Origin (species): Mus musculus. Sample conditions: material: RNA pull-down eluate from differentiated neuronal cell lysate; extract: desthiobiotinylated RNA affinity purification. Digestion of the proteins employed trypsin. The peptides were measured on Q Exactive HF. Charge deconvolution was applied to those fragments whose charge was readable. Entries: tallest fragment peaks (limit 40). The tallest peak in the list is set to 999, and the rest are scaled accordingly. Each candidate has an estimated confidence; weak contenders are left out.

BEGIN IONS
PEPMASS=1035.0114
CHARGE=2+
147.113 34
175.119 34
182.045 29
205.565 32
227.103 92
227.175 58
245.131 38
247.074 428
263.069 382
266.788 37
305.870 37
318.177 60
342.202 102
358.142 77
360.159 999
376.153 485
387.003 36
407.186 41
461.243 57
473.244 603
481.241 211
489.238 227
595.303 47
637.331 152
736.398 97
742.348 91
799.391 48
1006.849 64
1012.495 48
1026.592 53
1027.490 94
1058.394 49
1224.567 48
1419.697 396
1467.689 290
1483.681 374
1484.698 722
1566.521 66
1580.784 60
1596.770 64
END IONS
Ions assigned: y_1 +K = 147.113 | y_3 +NG = 318.177 | y_4 +Y = 481.241 | y_6 +GV = 637.331 | y_7 +V = 736.398 | y_10 +GSM[Oxidation] = 1027.490 | y_14 = 1483.681 | y_14(2+) = 742.348 | y_15 +L = 1596.770 | b_2 +DM = 247.074 | b_3 +I = 360.159 | b_4 +I = 473.244 | y_14-64 = 1419.697 | int. PE = 227.103 | int. II = 227.175 | int. MI = 245.131 | int. PEM = 358.142
Potential peptides: {"DMIILPEMVGSM[Oxidation]VGVYNGK": "80%", "DMIILPEM[Oxidation]VGSMVGVYNGK": "15%"}
Protein match: Small ribosomal subunit protein uS19 (Rps15, P62843); Organism: Mus musculus; Neutral mass: 2068.008 Da